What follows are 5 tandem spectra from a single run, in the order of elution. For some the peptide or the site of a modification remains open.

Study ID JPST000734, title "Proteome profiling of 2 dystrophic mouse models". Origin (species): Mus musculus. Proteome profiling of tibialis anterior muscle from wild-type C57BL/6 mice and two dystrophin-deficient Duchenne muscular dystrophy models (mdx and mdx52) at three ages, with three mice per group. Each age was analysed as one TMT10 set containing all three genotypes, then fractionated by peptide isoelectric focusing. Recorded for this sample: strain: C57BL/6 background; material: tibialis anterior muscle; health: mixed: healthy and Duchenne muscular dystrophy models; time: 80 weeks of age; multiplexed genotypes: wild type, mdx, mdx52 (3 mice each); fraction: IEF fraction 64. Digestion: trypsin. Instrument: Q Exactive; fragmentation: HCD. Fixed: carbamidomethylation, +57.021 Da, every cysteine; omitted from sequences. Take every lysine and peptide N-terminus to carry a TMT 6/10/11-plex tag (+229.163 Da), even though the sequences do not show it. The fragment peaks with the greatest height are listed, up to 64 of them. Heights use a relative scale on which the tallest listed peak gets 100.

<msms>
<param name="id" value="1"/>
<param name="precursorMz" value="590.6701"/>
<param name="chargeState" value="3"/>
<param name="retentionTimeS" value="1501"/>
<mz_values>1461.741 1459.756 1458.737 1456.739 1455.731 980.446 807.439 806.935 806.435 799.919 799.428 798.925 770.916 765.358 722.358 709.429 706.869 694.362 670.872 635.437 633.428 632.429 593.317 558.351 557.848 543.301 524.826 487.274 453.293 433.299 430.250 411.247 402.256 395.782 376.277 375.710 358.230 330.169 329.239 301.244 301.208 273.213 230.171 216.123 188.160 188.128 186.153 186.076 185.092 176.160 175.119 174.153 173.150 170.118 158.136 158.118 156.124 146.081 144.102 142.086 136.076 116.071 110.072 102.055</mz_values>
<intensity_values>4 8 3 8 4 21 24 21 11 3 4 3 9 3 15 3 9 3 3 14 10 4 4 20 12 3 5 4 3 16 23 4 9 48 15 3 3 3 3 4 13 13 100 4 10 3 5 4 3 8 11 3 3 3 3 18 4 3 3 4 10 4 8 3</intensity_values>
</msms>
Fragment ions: 376.277 [y1], 433.299 [y2], 395.782 [y3(2+)], 453.293 [y4(2+)], 524.826 [y5(2+)], 670.872 [y7(2+)], 301.208 [b1], 430.250 [b2], 593.317 [b3], 722.358 [b4], 980.446 [b6], 273.213 [a1], 402.256 [a2], 694.362 [a4], 102.055 [immonium E], 136.076 [immonium Y], 230.171 [whole tag]
Possible peptides: {"AEYEE[+14.0157]DKGK": 0.85}

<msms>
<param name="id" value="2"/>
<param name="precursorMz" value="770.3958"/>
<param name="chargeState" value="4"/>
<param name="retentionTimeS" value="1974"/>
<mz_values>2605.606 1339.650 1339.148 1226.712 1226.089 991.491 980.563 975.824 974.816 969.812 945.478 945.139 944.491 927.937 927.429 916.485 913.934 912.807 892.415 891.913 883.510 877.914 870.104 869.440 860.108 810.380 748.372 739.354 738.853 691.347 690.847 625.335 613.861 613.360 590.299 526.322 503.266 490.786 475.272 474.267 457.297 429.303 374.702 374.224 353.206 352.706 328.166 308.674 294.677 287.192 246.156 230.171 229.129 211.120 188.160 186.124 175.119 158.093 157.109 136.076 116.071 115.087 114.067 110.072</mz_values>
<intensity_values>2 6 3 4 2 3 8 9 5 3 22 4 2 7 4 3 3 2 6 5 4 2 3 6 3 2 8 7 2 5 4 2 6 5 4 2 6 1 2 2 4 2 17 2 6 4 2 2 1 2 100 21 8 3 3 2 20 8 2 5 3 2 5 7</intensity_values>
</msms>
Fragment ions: 175.119 [y1], 246.156 [y2], 474.267 [y4], 613.360 [y9(2+)], 625.335 [y14(3+)], 287.192 [b1], 374.224 [b2], 503.266 [b3], 590.299 [b4], 691.347 [b5], 748.372 [b6], 944.491 [b8], 738.853 [b12(2+)], 810.380 [b13(2+)], 891.913 [b14(2+)], 927.429 [b15(2+)], 945.139 [b22(3+)], 157.109 [y1-H2O], 158.093 [y1-NH3], 229.129 [y2-NH3], 475.272 [a3], 429.303 [int(KA)], 883.510 [int(PKAELD)], 136.076 [immonium Y], 230.171 [whole tag], 613.861 [y9(2+) iso1], 892.415 [b14(2+) iso1], 927.937 [b15(2+) iso1]
Possible peptides: {"GSESTGPVTCRDE[+14.0157]YAPPKAELDAR": 0.85}

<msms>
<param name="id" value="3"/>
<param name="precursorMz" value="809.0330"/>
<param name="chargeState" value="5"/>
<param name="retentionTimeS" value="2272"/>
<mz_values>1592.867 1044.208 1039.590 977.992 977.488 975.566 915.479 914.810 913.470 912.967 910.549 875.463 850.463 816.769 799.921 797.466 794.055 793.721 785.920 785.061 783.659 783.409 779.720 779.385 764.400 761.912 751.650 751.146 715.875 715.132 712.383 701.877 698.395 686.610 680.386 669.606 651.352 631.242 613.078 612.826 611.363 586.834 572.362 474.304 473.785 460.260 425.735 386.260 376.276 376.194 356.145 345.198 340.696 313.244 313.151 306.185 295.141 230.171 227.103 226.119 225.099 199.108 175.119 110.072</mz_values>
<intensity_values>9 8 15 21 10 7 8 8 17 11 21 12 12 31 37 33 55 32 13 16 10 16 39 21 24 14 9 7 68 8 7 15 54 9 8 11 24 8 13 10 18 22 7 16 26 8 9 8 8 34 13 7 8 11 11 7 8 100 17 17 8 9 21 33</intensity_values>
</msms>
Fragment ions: 175.119 [y1], 474.304 [y4], 611.363 [y5], 306.185 [y5(2+)], 698.395 [y6], 797.466 [y7], 910.549 [y8], 1039.590 [y9], 1592.867 [y14], 975.566 [y15(2+)], 460.260 [b2], 473.785 [b4(2+)], 586.834 [b6(2+)], 651.352 [b7(2+)], 715.875 [b8(2+)], 764.400 [b9(2+)], 799.921 [b10(2+)], 912.967 [b12(2+)], 977.488 [b13(2+)], 816.769 [b15(3+)], 1044.208 [b21(3+)], 680.386 [y6-H2O], 340.696 [y6-H2O(2+)], 199.108 [int(PE-CO)], 225.099 [int(SH)], 226.119 [int(PQ)], 227.103 [int(PE)], 295.141 [int(PQS-H2O)], 313.151 [int(PQS)], 356.145 [int(PEE)], 850.463 [int(PEEHK)], 110.072 [immonium H], 230.171 [whole tag], 913.470 [b12(2+) iso1], 977.992 [b13(2+) iso1]
Possible peptides: {"TEEKPEEEPAPEEHKPQSLQELVSHTVVR with an M+1 precursor": 0.80}

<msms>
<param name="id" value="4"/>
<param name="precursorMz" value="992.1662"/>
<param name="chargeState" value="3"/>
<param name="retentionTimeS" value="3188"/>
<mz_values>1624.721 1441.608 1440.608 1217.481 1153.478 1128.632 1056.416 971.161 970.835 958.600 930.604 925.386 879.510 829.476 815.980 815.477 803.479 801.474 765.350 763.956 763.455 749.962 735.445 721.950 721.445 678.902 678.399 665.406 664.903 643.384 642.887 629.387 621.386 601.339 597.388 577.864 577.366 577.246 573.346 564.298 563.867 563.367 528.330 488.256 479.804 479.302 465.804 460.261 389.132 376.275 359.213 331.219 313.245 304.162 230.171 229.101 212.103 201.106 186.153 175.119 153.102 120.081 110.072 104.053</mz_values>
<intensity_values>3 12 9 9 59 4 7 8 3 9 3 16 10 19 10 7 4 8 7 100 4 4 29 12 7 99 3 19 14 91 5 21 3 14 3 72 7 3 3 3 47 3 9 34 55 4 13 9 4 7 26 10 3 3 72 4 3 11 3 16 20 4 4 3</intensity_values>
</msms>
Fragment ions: 175.119 [y1], 304.162 [y2], 1217.481 [y9], 359.213 [b1], 488.256 [b2], 601.339 [b3], 958.600 [b4], 479.804 [b4(2+)], 528.330 [b5(2+)], 577.864 [b6(2+)], 643.384 [b7(2+)], 678.902 [b8(2+)], 735.445 [b9(2+)], 763.956 [b10(2+)], 829.476 [b11(2+)], 1153.478 [y9-CH4SO], 1440.608 [y12-CH4SO], 1624.721 [y14-CH4SO], 331.219 [a1], 460.261 [a2], 573.346 [a3], 930.604 [a4], 104.053 [immonium M], 230.171 [whole tag], 1441.608 [y12-CH4SO iso1]
Possible peptides: {"EEIKPVMALGMVPM[+15.9949]CSYQMER with an M+1 precursor": 0.60, "EEIKPVMALGMVPMCSYQM[+15.9949]ER with an M+1 precursor": 0.35}
Localization is not certain.

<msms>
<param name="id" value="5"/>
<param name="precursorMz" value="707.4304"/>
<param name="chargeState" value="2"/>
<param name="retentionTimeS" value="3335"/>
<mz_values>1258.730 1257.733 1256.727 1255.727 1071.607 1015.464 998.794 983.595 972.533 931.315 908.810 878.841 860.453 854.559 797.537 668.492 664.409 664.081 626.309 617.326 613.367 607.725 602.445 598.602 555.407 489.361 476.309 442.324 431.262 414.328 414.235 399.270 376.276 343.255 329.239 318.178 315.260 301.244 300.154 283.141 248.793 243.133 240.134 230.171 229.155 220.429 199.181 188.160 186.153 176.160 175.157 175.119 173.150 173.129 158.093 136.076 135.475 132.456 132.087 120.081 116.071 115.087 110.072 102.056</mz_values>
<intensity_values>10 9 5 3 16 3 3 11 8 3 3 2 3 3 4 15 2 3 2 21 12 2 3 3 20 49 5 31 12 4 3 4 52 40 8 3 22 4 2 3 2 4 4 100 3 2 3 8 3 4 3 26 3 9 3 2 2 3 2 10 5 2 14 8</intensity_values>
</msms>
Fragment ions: 175.119 [y1], 318.178 [y2], 431.262 [y3], 617.326 [y5], 972.533 [y8], 1071.607 [y9], 343.255 [b1], 442.324 [b2], 555.407 [b3], 668.492 [b4], 797.537 [b5], 854.559 [b6], 983.595 [b7], 158.093 [y1-NH3], 414.235 [y3-NH3], 315.260 [a1], 414.328 [a2], 300.154 [int(LEG)], 102.056 [immonium E], 230.171 [whole tag]
Possible peptides: {"LVILEGELE[+14.0157]R": 0.90}